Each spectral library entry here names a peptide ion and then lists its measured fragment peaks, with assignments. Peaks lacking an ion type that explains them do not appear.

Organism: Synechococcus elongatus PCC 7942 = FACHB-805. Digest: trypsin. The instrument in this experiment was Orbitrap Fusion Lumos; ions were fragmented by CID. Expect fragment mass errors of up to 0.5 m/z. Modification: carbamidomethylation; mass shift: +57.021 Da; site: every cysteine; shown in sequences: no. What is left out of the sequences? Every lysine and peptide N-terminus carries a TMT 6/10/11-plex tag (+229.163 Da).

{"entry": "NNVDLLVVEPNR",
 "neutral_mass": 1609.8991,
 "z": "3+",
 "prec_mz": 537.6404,
 "Mz": [997.63,899.55,898.52,786.48,785.47,714.41,713.43,672.39,615.35,614.35,613.50,596.35,548.92,527.68,516.34,515.26,499.43,449.89,413.83,387.30,386.25,357.30,307.74,175.15],
 "y": [4,6,18,4,14,6,18,4,14,53,19,2,26,9,8,34,100,59,3,4,21,7,2,3],
 "annotation": ["b7","b6 M+1","b6","b5 M+1","b5","y6 M+1","y6","b4","y5 M+1","y5","b9^2","y5-18","b8^2","y9^2","y4 M+1","y4","b7^2","b6^2","y7^2","y3 M+1","y3","y6^2","y5^2","y1"]}
Confidence: very strong, 99%

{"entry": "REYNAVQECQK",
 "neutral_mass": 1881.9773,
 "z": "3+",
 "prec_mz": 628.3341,
 "Mz": [963.58,962.47,922.39,921.53,864.16,863.33,794.53,793.42,775.28,754.60,690.53,665.34,664.36,622.54,610.44,601.44,545.92,505.37,504.28,481.82,432.27,377.30,376.23],
 "y": [13,29,8,26,22,45,19,48,13,21,22,14,35,18,100,16,60,10,33,43,33,11,36],
 "annotation": ["b6 M+1","b6","y5 M+1","y5","b5 M+1","b5","y4 M+1","y4","b4-17 or y4-18","b10^2","b9^2","y3 M+1","y3","prec-18^3","b8^2","b8-18^2","b7^2","y2 M+1","y2","b6^2","b5^2","y1 M+1","y1"]}
Confidence: very strong, 99%

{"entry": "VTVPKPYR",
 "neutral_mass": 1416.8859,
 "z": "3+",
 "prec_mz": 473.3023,
 "Mz": [889.68,792.62,622.56,545.35,529.53,492.49,445.41,435.30,430.34,419.26,418.25,329.23,301.31,175.15],
 "y": [6,7,100,17,16,98,33,14,12,5,22,19,11,19],
 "annotation": ["y5","y4","b7^2","y7^2","b3","b5^2","y5^2","y3","b2","y3-17 M+1","y3-17","b1","a1","y1"]}
Confidence: very strong, 99%

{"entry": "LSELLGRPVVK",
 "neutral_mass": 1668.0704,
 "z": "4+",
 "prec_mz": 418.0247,
 "Mz": [673.51,672.53,598.09,560.39,559.41,556.12,499.54,442.97,393.38,384.32,376.34,371.11,333.38],
 "y": [6,22,9,4,19,6,45,100,28,3,5,11,18],
 "annotation": ["b4 M+1","b4","b9^2","b3 M+1","b3","y8^2","y7^2","y6^2","b5^2","b5-18^2","y1","y8^3","y7^3"]}
Confidence: very strong, 99%

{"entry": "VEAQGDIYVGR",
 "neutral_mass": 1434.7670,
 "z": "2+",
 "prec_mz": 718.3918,
 "Mz": [1204.72,1108.60,1107.58,1106.79,1105.69,979.56,978.53,943.57,942.48,907.50,830.42,829.45,779.43,709.73,657.31,629.49,608.36,607.38,529.37,494.37,458.32,329.23,301.26],
 "y": [4,7,15,6,7,9,18,7,15,4,37,95,11,26,17,5,32,100,9,6,26,9,6],
 "annotation": ["b9","y10 M+1","y10","b8 M+1","b8","y9 M+1","y9","b7 M+1","b7","y8","b6 M+1","b6","y7","prec-18^2","b4","a4","y5 M+1","y5","b3","y4","b2","b1","a1"]}
Confidence: very strong, 99%

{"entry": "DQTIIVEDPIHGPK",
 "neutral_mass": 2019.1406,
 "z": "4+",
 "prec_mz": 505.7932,
 "Mz": [801.57,800.55,688.44,687.44,667.65,611.09,575.41,574.40,561.53,556.36,496.70,450.49,445.61,407.82,400.91,376.38,344.29],
 "y": [3,7,7,22,100,67,3,14,44,9,23,21,46,17,21,3,18],
 "annotation": ["b5 M+1","b5","b4 M+1","b4","y10^2 or y4","y9^2","b3 M+1","b3","y8^2","b3-18","y7^2","b6^2","y10^3","y9^3","b5^2","y1","b4^2"]}
Confidence: very strong, 99%